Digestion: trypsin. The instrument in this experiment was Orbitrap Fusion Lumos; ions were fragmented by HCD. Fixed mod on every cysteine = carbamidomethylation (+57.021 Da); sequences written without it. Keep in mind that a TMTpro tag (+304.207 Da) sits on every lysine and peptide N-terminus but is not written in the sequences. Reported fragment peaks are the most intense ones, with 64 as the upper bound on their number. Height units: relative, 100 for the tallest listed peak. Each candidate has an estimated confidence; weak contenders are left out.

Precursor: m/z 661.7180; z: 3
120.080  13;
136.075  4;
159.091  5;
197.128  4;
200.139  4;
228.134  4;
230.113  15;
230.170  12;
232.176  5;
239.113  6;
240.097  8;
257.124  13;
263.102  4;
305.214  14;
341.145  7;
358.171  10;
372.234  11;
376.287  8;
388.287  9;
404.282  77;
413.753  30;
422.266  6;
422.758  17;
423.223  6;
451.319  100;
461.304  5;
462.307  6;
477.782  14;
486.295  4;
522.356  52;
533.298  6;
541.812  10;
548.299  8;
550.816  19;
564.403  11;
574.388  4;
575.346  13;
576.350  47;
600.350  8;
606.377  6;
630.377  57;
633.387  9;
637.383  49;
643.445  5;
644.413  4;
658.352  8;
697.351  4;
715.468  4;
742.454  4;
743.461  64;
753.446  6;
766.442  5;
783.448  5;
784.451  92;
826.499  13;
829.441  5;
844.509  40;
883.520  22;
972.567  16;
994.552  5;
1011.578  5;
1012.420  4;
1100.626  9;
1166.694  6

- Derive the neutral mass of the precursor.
  Using (m/z − 1.00728) × 3, the mass is 1982.132 Da.

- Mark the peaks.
  451.319,y(1) +K
522.356,y(2) +A
637.383,y(3) +D
784.451,y(4) +F
883.520,y(5) +V
1011.578,y(6) +Q
404.282,b(1) +V
630.377,b(3) +PE
743.461,b(4) +L
844.509,b(5) +T
972.567,b(6) +Q
1100.626,b(7) +Q
766.442,y(4)-H2O
994.552,y(6)-NH3
826.499,b(5)-H2O
376.287,a(1)
715.468,a(4)
200.139,int. QV-CO
228.134,int. QV
230.113,int. TQ
257.124,int. QQ
263.102,int. FD
358.171,int. TQQ
697.351,int. PELTQQ
120.080,imm F
305.214,cleaved tag

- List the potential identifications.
  VPELTQQVFDAK (confident, 99%)

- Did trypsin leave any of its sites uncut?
  No.

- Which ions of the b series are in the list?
  b1, b3, b4, b5, b6 and b7.

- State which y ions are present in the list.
  y1, y2, y3, y4, y5 and y6.

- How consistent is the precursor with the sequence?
  The calculated m/z equals 661.7184; accordingly, the error equals -0.6 ppm.